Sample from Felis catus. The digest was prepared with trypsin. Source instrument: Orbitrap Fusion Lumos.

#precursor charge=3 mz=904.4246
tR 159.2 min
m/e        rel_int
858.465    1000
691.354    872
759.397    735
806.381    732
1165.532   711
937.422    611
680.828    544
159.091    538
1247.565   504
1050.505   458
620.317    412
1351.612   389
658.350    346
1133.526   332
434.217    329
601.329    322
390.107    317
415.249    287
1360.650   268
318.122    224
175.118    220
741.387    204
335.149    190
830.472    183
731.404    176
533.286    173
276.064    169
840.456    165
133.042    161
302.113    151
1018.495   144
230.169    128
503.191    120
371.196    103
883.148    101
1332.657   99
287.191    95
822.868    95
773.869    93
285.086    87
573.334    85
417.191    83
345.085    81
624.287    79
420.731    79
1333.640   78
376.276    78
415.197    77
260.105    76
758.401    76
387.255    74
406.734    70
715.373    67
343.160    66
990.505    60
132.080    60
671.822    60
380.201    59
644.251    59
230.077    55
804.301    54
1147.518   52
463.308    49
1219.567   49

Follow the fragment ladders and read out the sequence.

The precursor sits at m/z 904.4246 with charge 3+, so the neutral mass is 2710.252 Da.

y series, C-terminal residue first, counted from water plus a proton (19.018):
y1 175.118: +156.100 = R
y2 335.149: +160.031 = C(+57.02)
y3 434.217: +99.068 = V
y4 533.286: +99.069 = V
y5 620.317: +87.031 = S
y6 691.354: +71.037 = A
y7 806.381: +115.027 = D
y8 937.422: +131.041 = M
y9 1050.505: +113.083 = L/I
y10 1165.532: +115.027 = D
y11 1351.612: +186.080 = W
From the final y ion to the full peptide (MH+): 1359.65 = unidentified residues

The b series is read from the N-terminus and starts from a proton (1.007):
b1 287.191: +286.184 = G with the terminal +229.16
b2 415.249: +128.058 = Q
b3 601.329: +186.080 = W
b4 658.350: +57.021 = G
b5 759.397: +101.047 = T
b6 858.465: +99.068 = V
b7 1018.495: +160.030 = C(+57.02)
b8 1133.526: +115.031 = D
b9 1247.565: +114.039 = N
b10 1360.650: +113.085 = L/I

Peptide matched to the spectrum: (tmt)-GQWGTVC(cam)DNLWDLMDASVVC(cam)R, computed mass 2710.250 Da. The mass differences alone cannot distinguish L from I.

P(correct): 99%
Peak annotations: 175.118 (y1), 335.149 (y2), 434.217 (y3), 533.286 (y4), 620.317 (y5), 691.354 (y6), 806.381 (y7), 937.422 (y8), 1050.505 (y9), 1165.532 (y10), 1351.612 (y11), 287.191 (b1), 415.249 (b2), 601.329 (b3), 658.350 (b4), 759.397 (b5), 858.465 (b6), 1018.495 (b7), 1133.526 (b8), 1247.565 (b9), 1360.650 (b10), 318.122 (y2-NH3), 417.191 (y3-NH3), 1147.518 (y10-H2O), 741.387 (b5-H2O), 840.456 (b6-H2O), 387.255 (a2), 573.334 (a3), 731.404 (a5), 830.472 (a6), 990.505 (a7), 1219.567 (a9), 1332.657 (a10), 230.077 (internal DN), 260.105 (internal VC(cam)), 276.064 (internal C(cam)D), 302.113 (internal WD), 343.160 (internal DNL), 390.107 (internal C(cam)DN), 415.197 (internal LWD), 503.191 (internal C(cam)DNL), 133.042 (immonium C(cam)), 159.091 (immonium W), 230.169 (whole tag)